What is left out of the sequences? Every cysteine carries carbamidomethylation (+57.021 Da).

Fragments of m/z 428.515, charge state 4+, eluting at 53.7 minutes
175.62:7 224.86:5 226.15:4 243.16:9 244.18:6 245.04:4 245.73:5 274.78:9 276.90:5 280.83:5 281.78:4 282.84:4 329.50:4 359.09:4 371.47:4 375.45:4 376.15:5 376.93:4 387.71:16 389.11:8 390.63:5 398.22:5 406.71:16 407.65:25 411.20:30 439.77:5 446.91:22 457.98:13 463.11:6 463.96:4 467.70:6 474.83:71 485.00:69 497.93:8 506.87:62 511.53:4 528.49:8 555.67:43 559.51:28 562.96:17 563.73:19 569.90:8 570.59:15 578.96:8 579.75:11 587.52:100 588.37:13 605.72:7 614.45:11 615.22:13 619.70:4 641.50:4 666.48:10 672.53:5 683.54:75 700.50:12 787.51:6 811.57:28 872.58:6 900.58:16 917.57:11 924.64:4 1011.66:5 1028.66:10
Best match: MRSVLISLKQAPLVR 99%
Chemical formula: C76H139N23O19S
Monoisotopic mass: 1710.0338 Da
Matched intensity: 44%
Backbone bonds with an ion: 9 of 14
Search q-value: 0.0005
Taxon: Pogona vitticeps
Precursor neutral mass: 1710.031 Da
Residues the ladder does not order: M1-S3, P12-R15
Ion assignments: 587.52 b5; 683.54 y6; 555.67 y5; 559.51 a5; 811.57 y7; 562.96 y10++; 900.58 b8; 406.71 y7++; 588.37 b5 13C; 700.50 b6; 614.45 b11++; 666.48 y6-NH3; 1028.66 b9; 578.96 b10++; 569.90 b10-H2O++; 787.51 b7; 463.11 y8++; 924.64 y8; 619.70 y11++; 375.45 b3

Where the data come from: The material is from Pogona vitticeps. Proteolysis was carried out with trypsin. MS/MS acquired on Orbitrap Fusion Lumos. Fragment m/z values are accurate only to about 0.5.